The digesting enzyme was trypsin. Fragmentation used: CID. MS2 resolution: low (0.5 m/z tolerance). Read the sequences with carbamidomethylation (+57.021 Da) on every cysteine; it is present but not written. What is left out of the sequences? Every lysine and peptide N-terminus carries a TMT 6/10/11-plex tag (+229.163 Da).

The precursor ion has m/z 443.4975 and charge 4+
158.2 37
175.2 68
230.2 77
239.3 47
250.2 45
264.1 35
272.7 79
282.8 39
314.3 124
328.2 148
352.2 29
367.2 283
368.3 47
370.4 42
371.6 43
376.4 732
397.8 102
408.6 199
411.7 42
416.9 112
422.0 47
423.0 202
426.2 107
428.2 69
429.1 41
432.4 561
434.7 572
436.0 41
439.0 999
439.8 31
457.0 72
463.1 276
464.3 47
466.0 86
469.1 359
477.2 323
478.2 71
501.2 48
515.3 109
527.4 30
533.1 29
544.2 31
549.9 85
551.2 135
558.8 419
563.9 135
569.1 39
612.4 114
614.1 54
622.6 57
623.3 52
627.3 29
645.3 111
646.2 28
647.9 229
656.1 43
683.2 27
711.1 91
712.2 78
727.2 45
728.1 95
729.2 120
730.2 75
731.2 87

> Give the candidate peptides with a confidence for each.
1. HCQSLRDPATK (99%)

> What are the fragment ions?
  328.2 b3++
  367.2 b1
  368.3 b1 M+1
  376.4 y1
  408.6 b8+++
  432.4 b9+++
  439.0 precursor-H2O++++
  466.0 b10+++
  469.1 y10+++
  477.2 y2
  478.2 y2 M+1
  515.3 y7++
  549.9 y8-H2O++
  558.8 y8++
  563.9 b7++
  612.4 b8++
  645.3 y4
  646.2 y4 M+1
  647.9 b9++

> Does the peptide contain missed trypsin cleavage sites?
The chain stayed uncut after R6, which makes 1.

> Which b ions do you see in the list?
b1, b3, b7, b8, b9 and b10.

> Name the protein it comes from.
Katanin p60 ATPase-containing subunit A-like 1 (Katnal1, Q8K0T4), residues 39 to 49.